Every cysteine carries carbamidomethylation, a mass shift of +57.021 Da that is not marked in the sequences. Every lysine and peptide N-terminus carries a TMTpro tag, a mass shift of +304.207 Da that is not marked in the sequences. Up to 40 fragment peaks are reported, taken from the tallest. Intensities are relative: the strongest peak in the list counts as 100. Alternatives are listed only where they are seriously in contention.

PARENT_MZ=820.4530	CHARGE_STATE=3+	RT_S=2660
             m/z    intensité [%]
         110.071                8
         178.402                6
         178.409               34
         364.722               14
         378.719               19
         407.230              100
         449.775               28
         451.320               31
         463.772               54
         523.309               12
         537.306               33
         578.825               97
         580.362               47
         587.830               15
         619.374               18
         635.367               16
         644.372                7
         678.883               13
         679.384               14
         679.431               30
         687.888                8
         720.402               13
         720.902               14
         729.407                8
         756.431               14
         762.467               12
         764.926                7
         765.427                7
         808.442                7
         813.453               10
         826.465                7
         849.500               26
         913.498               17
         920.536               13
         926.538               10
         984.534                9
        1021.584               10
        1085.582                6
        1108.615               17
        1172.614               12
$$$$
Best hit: VNTHGIFTISTASM(+15.99)VEK
Estimated confidence: 0.99
Modified residues: oxidation on M14
Monoisotopic mass: 2458.3387 Da
Mass error: -0.6 ppm
Intensity explained: 85%
Backbone bonds with an ion: 14 of 16
From protein: Heat shock protein 105 kDa (HSPH1, Q92598)
Protein positions: 484-500
Precursor neutral mass: 2458.337 Da
Matched peaks: immonium H = 110.071, b4²⁺ = 378.719, b5²⁺ = 407.230, y1 = 451.320, b6²⁺ = 463.772, b7²⁺ = 537.306, b8-H2O²⁺ = 578.825, y2 = 580.362, b8²⁺ = 587.830, b3 = 619.374, b9-H2O²⁺ = 635.367, b9²⁺ = 644.372, b10-H2O²⁺ = 678.883, b10-H2O²⁺ M+1 = 679.384, y3 = 679.431, b10²⁺ = 687.888, b11-H2O²⁺ = 729.407, b4 = 756.431, y4-CH4SO = 762.467, b12-H2O²⁺ = 764.926, b12-H2O²⁺ M+1 = 765.427, b5 = 813.453, y4 = 826.465, y5-CH4SO = 849.500, y5 = 913.498, y6-CH4SO = 920.536, b6 = 926.538, y6 = 984.534, y7-CH4SO = 1021.584, y7 = 1085.582, y8-CH4SO = 1108.615, y8 = 1172.614

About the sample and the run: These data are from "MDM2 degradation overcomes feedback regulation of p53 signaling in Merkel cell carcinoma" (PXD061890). The sample was sourced from Homo sapiens. Cleaved with trypsin. The peptide ions were fragmented by HCD; the mass spectrometer was Orbitrap Fusion Lumos.